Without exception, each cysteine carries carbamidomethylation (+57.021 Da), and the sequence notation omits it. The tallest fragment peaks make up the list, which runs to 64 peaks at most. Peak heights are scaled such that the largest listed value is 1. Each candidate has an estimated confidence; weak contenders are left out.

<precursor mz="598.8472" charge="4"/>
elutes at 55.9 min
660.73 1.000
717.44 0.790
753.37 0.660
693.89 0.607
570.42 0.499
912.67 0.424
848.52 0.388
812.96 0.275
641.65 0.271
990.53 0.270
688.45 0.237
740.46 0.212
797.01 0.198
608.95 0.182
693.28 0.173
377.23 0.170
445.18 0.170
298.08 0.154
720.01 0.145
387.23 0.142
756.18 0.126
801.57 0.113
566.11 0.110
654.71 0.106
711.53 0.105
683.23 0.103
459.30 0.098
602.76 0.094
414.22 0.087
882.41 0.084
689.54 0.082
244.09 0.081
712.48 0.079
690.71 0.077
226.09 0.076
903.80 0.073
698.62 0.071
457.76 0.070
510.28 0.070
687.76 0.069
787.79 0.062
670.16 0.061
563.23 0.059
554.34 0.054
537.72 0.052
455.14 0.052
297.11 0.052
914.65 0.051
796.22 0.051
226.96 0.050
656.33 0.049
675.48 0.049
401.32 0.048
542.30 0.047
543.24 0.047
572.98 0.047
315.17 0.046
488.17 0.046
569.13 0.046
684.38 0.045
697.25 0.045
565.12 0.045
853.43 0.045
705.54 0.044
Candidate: DKAVGVQANSPRGVVLITKTNPK (almost certain)
Error: -0.0 ppm; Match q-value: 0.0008; Specificity: one end was not made by the enzyme; Order taken from the database: D1-A3, G5-V6, N9-V15, T18-K19, T20-K23
Interpreted peaks: 244.09 -> b2+ or y2+, 315.17 -> b3+, 401.32 -> y7++, 414.22 -> b4+, 459.30 -> y4+, 566.11 -> y16+++, 570.42 -> b6+, 654.71 -> y12-H2O++ or y19-H2O+++, 660.73 -> y19+++, 688.45 -> y6+, 689.54 -> y6+ M+1, 693.89 -> y20+++, 698.62 -> b7+, 717.44 -> y21+++ or b21+++, 801.57 -> y7+, 812.96 -> y15++, 914.65 -> y8+, 990.53 -> y19++

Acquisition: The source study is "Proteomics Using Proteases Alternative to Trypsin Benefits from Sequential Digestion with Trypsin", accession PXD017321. The sample analysed here came from Schizosaccharomyces pombe OY26. Spectra were acquired by CID fragmentation; the instrument was LTQ Orbitrap Elite. Low-resolution MS/MS; allow 0.5 m/z on fragment masses.